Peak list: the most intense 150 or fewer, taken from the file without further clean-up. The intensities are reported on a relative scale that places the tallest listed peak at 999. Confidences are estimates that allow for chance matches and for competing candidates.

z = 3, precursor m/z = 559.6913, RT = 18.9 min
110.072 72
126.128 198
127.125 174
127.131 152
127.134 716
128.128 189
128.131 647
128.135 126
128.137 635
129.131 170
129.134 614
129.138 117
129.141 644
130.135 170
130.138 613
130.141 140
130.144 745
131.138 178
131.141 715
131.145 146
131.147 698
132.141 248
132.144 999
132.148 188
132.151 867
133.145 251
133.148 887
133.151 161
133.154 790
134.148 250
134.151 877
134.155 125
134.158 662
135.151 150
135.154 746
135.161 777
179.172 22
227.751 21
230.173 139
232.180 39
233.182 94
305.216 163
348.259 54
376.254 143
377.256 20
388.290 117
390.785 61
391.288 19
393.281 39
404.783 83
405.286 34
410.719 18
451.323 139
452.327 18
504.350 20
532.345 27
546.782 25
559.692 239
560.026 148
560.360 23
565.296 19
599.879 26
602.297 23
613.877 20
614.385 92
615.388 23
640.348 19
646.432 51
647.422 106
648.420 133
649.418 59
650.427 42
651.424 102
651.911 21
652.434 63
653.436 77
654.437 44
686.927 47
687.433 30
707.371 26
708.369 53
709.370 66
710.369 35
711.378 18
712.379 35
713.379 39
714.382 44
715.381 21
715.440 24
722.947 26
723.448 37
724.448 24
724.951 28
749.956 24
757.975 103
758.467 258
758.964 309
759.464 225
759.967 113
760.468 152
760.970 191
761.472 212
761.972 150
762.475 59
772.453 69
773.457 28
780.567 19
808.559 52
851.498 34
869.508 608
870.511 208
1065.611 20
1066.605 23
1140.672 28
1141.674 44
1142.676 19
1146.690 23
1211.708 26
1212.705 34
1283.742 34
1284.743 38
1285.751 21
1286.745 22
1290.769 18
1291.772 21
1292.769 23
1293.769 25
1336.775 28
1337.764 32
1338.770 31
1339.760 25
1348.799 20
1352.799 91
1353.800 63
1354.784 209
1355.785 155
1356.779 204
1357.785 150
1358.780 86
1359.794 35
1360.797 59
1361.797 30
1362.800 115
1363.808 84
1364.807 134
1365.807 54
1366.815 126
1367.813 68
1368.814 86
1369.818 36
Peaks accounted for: 451.323 is y1; 614.385 is y2; 715.440 is y3; 772.453 is y4; 869.508 is y5; 376.254 is b1; 808.559 is b2; 404.783 is b2^2; 532.345 is b5^2; 613.877 is b6^2; 851.498 is y5-18; 348.259 is a1; 780.567 is a2; 559.692 is p^3; 305.216 is tag ion; 126.128 is reporter ion; 127.125 is reporter ion; 127.131 is reporter ion; 127.134 is reporter ion; 128.128 is reporter ion; 128.131 is reporter ion; 128.135 is reporter ion; 128.137 is reporter ion; 129.131 is reporter ion; 129.134 is reporter ion; 129.138 is reporter ion; 129.141 is reporter ion; 130.135 is reporter ion; 130.138 is reporter ion; 130.141 is reporter ion; 130.144 is reporter ion; 131.138 is reporter ion; 131.141 is reporter ion; 131.145 is reporter ion; 131.147 is reporter ion; 132.141 is reporter ion; 132.144 is reporter ion; 132.148 is reporter ion; 132.151 is reporter ion; 133.145 is reporter ion; 133.148 is reporter ion; 133.151 is reporter ion; 133.154 is reporter ion; 134.148 is reporter ion; 134.151 is reporter ion; 134.155 is reporter ion; 134.158 is reporter ion; 135.151 is reporter ion; 135.154 is reporter ion; 135.161 is reporter ion; 377.256 is b1 M+1; 405.286 is b2^2 M+1; 452.327 is y1 M+1; 560.026 is p^3 M+1; 560.360 is p^3 M+2; 615.388 is y2 M+1; 773.457 is y4 M+1; 870.511 is y5 M+1
Proposed sequence: (+304.21)-AK(+304.21)PGTYK(+304.21) [99%]
Modified residues: a TMTpro tag on the N-terminus, a TMTpro tag on K2 and a TMTpro tag on K7 | Precursor mass error: +4.6 ppm | Bonds covered: 6 of 6 | Precursor neutral mass: 1676.052 Da | Residues the ladder does not order: none

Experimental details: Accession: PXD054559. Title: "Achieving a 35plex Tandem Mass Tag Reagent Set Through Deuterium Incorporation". Sample organism: Homo sapiens. The sample: material: cells. Digestion of the proteins employed trypsin. For these spectra the fragmentation method was HCD.